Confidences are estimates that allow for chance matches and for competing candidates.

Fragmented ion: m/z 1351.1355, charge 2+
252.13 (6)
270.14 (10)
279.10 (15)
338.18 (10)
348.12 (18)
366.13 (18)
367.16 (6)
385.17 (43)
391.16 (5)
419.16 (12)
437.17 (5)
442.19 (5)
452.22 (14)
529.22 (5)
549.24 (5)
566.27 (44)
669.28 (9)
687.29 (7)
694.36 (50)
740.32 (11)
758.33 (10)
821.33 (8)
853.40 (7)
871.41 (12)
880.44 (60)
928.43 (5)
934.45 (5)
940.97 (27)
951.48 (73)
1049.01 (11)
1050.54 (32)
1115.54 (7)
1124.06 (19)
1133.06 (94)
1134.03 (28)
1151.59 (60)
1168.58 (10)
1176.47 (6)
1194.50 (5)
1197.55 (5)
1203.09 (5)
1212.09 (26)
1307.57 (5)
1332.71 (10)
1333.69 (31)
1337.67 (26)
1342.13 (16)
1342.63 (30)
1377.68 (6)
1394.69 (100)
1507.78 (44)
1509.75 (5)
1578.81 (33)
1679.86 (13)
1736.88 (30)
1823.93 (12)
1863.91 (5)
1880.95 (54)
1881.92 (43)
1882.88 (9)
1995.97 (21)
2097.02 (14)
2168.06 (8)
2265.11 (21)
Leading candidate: YDSAPATDGSGTALGWTVAWKNNYR (99%)
Modified residues: none
Theoretical neutral mass: 2700.2568 Da
Error: -0.1 ppm
Cleavages seen: 22 of 24
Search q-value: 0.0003
Taxon: Streptomyces avidinii
Residues whose order the peaks leave open: Y1-D2, Y24-R25
Peak labels:
mz,ion
252.13,internal PAT-H2O
270.14,internal PAT
279.10,b2
338.18,y2
348.12,b3-H2O
366.13,b3
385.17,internal PATD
419.16,b4-H2O
437.17,b4
442.19,internal PATDG
452.22,y3
529.22,internal PATDGS
549.24,y4-NH3
566.27,y4
694.36,y5
821.33,b8
880.44,y6
934.45,y7-NH3
940.97,y17 2+
951.48,y7
1049.01,y19 2+
1050.54,y8
1124.06,y21-H2O 2+
1133.06,y21 2+
1151.59,y9
1168.58,y22 2+
1176.47,b13-H2O
1203.09,y23-H2O 2+
1212.09,y23 2+
1307.57,b14
1337.67,y10
1342.13,prec-H2O 2+
1342.63,prec-NH3 2+
1377.68,y11-NH3
1394.69,y11
1507.78,y12
1578.81,y13
1679.86,y14
1736.88,y15
1823.93,y16
1863.91,y17-NH3
1880.95,y17
1995.97,y18
2097.02,y19
2168.06,y20
2265.11,y21

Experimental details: The specimen is from Homo sapiens. The sample: strain: SH-SY5Y; material: cells; genotype: stably expressing Tau minigene; treatment: Tau minigene pre-mRNA probe pull-down; extract: RNA antisense purification after UV crosslinking. The protease used was trypsin. Measured on Q Exactive HF (HCD).